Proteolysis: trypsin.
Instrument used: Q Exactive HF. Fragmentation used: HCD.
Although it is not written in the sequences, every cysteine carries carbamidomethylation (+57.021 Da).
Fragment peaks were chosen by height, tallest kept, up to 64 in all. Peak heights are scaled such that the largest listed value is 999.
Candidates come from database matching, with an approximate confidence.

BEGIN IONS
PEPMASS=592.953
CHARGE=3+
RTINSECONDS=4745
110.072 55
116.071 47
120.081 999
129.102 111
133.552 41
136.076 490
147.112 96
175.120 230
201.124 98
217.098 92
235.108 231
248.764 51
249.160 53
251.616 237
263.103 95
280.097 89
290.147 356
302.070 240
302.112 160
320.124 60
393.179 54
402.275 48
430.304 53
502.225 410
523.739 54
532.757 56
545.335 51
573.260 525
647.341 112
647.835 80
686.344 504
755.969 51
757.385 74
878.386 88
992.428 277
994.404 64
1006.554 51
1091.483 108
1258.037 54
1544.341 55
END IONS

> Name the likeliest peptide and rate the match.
{"MFHELGYNVLAPDDR": 0.99}

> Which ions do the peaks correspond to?
110.072 immonium H, 120.081 immonium F, 136.076 immonium Y, 175.120 y1, 251.616 y4²⁺, 290.147 y2, 502.225 y4, 573.260 y5, 686.344 y6, 878.386 b7, 992.428 b8, 1091.483 b9

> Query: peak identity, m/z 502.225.
The signal at m/z 502.225 is annotated y4: the last 4 residues (PDDR), charge 1+.